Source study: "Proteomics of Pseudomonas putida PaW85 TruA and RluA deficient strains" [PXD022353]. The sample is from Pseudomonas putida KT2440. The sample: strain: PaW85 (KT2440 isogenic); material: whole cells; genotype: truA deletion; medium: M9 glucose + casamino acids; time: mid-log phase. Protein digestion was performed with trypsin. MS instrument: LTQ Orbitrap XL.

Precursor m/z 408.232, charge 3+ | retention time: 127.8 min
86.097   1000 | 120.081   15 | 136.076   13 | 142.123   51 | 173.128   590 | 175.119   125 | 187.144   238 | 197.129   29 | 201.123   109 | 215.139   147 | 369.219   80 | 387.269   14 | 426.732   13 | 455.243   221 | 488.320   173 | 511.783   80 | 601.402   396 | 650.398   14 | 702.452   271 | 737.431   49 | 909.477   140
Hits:
1. SLIGDSSFLKR: very strong
Calculated monoisotopic mass: 1221.6717 Da | Share of listed intensity explained: 65% | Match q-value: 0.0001 | Species: Pseudomonas putida | Neutral mass: 1221.674 Da | Stretches of unproven order: S1-L2, S7-K10
Fragment ions:
m/z 86.097: immonium L/I
m/z 120.081: immonium F
m/z 173.128: a2
m/z 175.119: y1
m/z 201.123: b2
m/z 369.219: y6++
m/z 426.732: y7++
m/z 455.243: y8++
m/z 511.783: y9++
m/z 650.398: y5
m/z 737.431: y6
m/z 909.477: y8
Likely interfering peptide: ITLTLVR [z=2] - b2 215.139, y3 387.269, y4 488.320, y5 601.402, y6 702.452